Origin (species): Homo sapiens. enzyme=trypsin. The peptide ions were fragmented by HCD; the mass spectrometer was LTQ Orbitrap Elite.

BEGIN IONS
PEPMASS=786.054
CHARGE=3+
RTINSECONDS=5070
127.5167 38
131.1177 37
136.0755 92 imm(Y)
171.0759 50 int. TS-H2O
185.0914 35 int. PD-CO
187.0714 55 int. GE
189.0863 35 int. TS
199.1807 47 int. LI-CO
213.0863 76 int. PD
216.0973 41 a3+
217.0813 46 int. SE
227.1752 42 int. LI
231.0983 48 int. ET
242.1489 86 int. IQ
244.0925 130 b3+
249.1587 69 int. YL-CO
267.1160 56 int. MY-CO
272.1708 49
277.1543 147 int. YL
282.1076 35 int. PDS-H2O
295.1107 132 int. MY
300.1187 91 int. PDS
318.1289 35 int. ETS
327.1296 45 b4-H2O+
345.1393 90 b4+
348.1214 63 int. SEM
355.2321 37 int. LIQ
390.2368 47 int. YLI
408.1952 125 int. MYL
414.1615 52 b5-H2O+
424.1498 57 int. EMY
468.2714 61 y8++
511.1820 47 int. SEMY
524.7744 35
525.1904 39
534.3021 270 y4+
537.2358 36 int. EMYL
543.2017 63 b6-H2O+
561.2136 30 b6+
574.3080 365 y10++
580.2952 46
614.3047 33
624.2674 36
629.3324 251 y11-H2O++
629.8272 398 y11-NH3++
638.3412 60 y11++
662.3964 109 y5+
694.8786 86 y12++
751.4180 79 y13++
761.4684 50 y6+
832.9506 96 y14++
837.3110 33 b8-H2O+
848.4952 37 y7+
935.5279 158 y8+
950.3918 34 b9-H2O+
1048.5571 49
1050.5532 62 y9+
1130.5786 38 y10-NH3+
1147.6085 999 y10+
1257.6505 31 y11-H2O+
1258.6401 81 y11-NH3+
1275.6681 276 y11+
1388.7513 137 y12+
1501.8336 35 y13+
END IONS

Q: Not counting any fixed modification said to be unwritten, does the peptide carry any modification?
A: No modifications to list.

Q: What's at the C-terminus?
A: Valine [V].

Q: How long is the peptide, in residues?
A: 21 residues long.

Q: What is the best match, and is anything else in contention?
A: GGETSEMYLIQPDSSVKPYRV
ID confidence: 0.99

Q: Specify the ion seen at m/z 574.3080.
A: The peak at m/z 574.3080 is y10++: the last 10 residues (PDSSVKPYRV), charge 2+.

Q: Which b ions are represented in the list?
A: b3, b4 and b6.

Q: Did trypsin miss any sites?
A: The enzyme failed to cut after R20, giving a count of 1.

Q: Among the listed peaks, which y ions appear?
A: y4, y5, y6, y7, y8, y9, y10, y11, y12, y13 and y14.